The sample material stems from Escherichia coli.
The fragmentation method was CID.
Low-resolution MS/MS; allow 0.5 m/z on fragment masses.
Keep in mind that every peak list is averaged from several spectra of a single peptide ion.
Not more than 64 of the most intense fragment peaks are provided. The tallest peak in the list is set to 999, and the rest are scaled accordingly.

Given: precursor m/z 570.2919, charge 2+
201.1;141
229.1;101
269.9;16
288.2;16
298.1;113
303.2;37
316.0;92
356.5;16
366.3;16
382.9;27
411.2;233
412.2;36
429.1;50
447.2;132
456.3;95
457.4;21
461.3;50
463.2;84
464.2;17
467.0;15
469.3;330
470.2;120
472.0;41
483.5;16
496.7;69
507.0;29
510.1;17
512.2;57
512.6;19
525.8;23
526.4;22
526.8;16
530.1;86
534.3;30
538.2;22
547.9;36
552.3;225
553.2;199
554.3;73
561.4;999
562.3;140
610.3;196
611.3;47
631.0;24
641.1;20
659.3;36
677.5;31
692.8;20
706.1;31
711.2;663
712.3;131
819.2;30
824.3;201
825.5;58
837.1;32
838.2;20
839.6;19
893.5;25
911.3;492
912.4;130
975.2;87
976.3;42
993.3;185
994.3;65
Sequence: DLSITFC(cam)GVK
P(correct): 99%
Other possibilities: none found
Modified residues: carbamidomethylation on C7
Matched intensity: 70%
Cleavages seen: 7 of 9
Protein: NAD-dependent dihydropyrimidine dehydrogenase subunit PreA (preA, P25889)
Peak assignments: {"a2": 201.1, "b2 or y2-17": 229.1, "b3-18": 298.1, "y3": 303.2, "b3": 316.0, "b4-18": 411.2, "b4-18 isotope": 412.2, "b4": 429.1, "y8-18^2": 447.2, "y8^2": 456.3, "y4": 463.2, "y4 isotope": 464.2, "b5-18": 512.2, "b5": 530.1, "parent-18^2": 561.4, "y5": 610.3, "y5 isotope": 611.3, "b6-18": 659.3, "y6": 711.2, "y6 isotope": 712.3, "b7-18": 819.2, "y7": 824.3, "b7": 837.1, "b7 isotope": 838.2, "y8": 911.3, "y8 isotope": 912.4, "b9": 993.3, "b9 isotope": 994.3}